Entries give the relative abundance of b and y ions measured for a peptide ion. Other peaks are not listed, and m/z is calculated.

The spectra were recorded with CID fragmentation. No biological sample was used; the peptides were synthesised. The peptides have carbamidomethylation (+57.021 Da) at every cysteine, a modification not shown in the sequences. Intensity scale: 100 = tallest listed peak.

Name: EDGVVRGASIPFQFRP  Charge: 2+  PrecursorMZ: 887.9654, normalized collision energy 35
656.336 1 b6
694.367 1 y5
765.931 100 y14^2+
791.420 7 y6
823.444 10 y15^2+
830.434 13 b15^2+
984.511 7 b10
991.536 2 y8
1119.595 7 y10

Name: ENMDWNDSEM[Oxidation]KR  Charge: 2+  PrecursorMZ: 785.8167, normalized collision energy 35
303.214 6 y2
450.249 18 y3
490.160 12 b4
541.240 76 y8^2+
579.292 12 y4
598.754 29 y9^2+
664.274 47 y10^2+
666.324 100 y5
676.240 12 b5
721.295 53 y11^2+
895.394 65 y7
905.309 29 b7
1081.473 82 y8
1196.500 24 y9

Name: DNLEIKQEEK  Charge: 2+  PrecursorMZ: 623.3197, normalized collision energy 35
230.077 1 b2
276.155 12 y2
357.195 3 b6^2+
387.721 15 y6^2+
405.198 8 y3
452.243 2 y7^2+
472.204 6 b4
485.746 6 b8^2+
508.785 36 y8^2+
533.257 49 y4
550.267 2 b9^2+
565.806 100 y9^2+
585.288 4 b5
713.383 18 b6
774.436 1 y6
841.441 6 b7
903.478 1 y7
970.484 19 b8
1099.527 19 b9

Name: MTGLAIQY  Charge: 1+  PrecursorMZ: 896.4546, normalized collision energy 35
310.140 14 y2
403.201 4 b4
423.224 11 y3
474.238 34 b5
494.261 17 y4
587.322 100 b6
607.345 3 y5
664.366 13 y6
715.381 100 b7
765.414 4 y7

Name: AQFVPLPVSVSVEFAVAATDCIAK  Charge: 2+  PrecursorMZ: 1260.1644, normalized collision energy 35
446.240 14 b4
491.265 6 y4
543.293 2 b5
606.292 7 y5
656.377 16 b6
707.339 19 y6
753.429 2 b7
778.376 28 y7
849.413 55 y8
852.498 10 b8
932.480 21 y18^2+
939.530 6 b9
948.482 29 y9
989.022 2 y19^2+
1019.519 26 y10
1037.548 100 y20^2+
1038.598 30 b10
1087.082 50 y21^2+
1125.630 4 b11
1160.616 4 y22^2+
1166.587 26 y11
1224.699 7 b12
1295.630 40 y12
1353.741 6 b13
1394.698 16 y13
1481.730 83 y14
1500.810 5 b14
1571.847 7 b15
1580.799 14 y15
1667.831 48 y16
1670.915 17 b16
1741.952 7 b17
1766.899 3 y17
1812.990 5 b18
1863.952 100 y18
1977.036 4 y19

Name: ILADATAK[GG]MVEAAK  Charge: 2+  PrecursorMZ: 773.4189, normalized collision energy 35
227.175 6 b2
289.187 15 y3
298.213 6 b3
413.239 23 b4
418.230 32 y4
445.742 4 y7^2+
481.260 1 y8^2+
484.277 11 b5
515.273 2 b9^2+
517.298 25 y5
531.784 8 y9^2+
564.808 5 b10^2+
567.303 32 y10^2+
585.324 11 b6
624.816 58 y11^2+
629.329 3 b11^2+
648.339 48 y6
656.361 19 b7
660.335 100 y12^2+
664.848 15 b12^2+
700.366 10 b13^2+
716.877 72 y13^2+
890.476 51 y7
898.499 26 b8
961.514 52 y8
1029.540 13 b9
1062.561 63 y9
1128.608 24 b10
1133.598 29 y10
1248.625 23 y11
1257.651 17 b11
1319.662 27 y12
1328.688 8 b12
1399.725 20 b13

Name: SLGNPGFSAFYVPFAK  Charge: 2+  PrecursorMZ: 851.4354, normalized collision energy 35
365.218 3 y3
372.188 15 b4
462.271 83 y4
469.241 1 b5
526.262 2 b6
561.340 18 y5
665.845 62 y12^2+
673.330 9 b7
722.867 10 y13^2+
724.403 17 y6
751.377 12 y14^2+
760.362 6 b8
807.919 2 y15^2+
831.400 5 b9
871.471 19 y7
942.508 18 y8
978.468 5 b10
1029.540 46 y9
1141.531 10 b11
1176.609 10 y10
1233.630 9 y11
1240.600 47 b12
1330.683 100 y12
1484.721 3 b14
1501.747 3 y14
1555.758 3 b15

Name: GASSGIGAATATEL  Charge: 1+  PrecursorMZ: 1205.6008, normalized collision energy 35
473.235 4 b6
534.277 4 y5
601.294 9 b8
605.314 4 y6
672.331 16 b9
676.351 4 y7
733.373 21 y8
773.379 23 b10
844.416 36 b11
846.457 5 y9
903.478 18 y10
945.464 36 b12
990.510 12 y11
1074.506 100 b13
1077.542 18 y12

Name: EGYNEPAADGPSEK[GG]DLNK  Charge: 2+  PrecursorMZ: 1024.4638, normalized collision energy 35
374.240 5 y3
464.178 1 b4
489.267 7 y4
593.220 12 b5
728.357 30 y13^2+
731.405 14 y5
761.310 7 b7
792.879 6 y14^2+
832.347 11 b8
849.900 6 y15^2+
860.447 5 y6
894.390 1 b16^2+
931.432 7 y16^2+
947.374 29 b9
951.411 4 b17^2+
959.943 11 y17^2+
1004.396 2 b10
1044.532 9 y8
1101.553 100 y9
1216.580 32 y10
1287.618 24 y11
1317.523 3 b13
1358.655 5 y12
1455.707 88 y13
1559.661 4 b14
1584.750 4 y14
1674.688 4 b15
1787.772 2 b16

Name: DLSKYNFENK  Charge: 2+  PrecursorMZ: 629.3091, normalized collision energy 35
229.118 8 b2
261.156 19 y2
316.150 4 b3
390.198 12 y3
471.738 9 y7^2+
515.254 100 y8^2+
537.267 37 y4
556.256 1 b9^2+
571.796 63 y9^2+
607.309 3 b5
721.352 14 b6
868.420 17 b7
942.468 16 y7
997.463 18 b8
1029.500 31 y8
1111.505 6 b9

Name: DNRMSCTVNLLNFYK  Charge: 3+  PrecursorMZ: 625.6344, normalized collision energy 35
259.113 2 b4^2+
286.147 2 y4^2+
310.176 11 y2
342.689 3 y5^2+
382.644 3 b6^2+
386.178 3 b3
399.231 3 y6^2+
433.168 9 b7^2+
456.253 22 y7^2+
457.245 14 y3
482.702 55 b8^2+
505.787 8 y8^2+
517.219 5 b4
539.724 28 b9^2+
556.311 6 y9^2+
571.287 46 y4
596.266 80 b10^2+
604.251 12 b5
652.808 26 b11^2+
679.842 2 y11^2+
684.372 63 y5
709.829 9 b12^2+
745.363 26 y12^2+
764.281 5 b6
783.364 28 b13^2+
797.456 23 y6
823.413 3 y13^2+
865.329 46 b7
880.435 3 y14^2+
911.499 100 y7
964.398 22 b8
1010.567 6 y8
1078.440 3 b9

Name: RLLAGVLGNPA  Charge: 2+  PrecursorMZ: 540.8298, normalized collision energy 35
187.108 40 y2
270.192 2 b2
301.151 3 y3
358.172 8 y4
383.277 2 b3
390.758 1 b8^2+
447.780 8 b9^2+
454.314 7 b4
471.256 20 y5
496.306 18 b10^2+
511.335 6 b5
610.404 31 b6
627.346 4 y7
698.383 2 y8
723.488 25 b7
780.509 8 b8
811.467 4 y9
894.552 100 b9

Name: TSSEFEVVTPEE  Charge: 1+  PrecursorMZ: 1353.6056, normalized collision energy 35
475.203 12 y4
574.272 9 y5
673.340 13 y6
681.273 3 b6
780.341 22 b7
802.383 1 y7
879.409 37 b8
949.451 1 y8
980.457 100 b9
1077.510 3 b10
1206.552 17 b11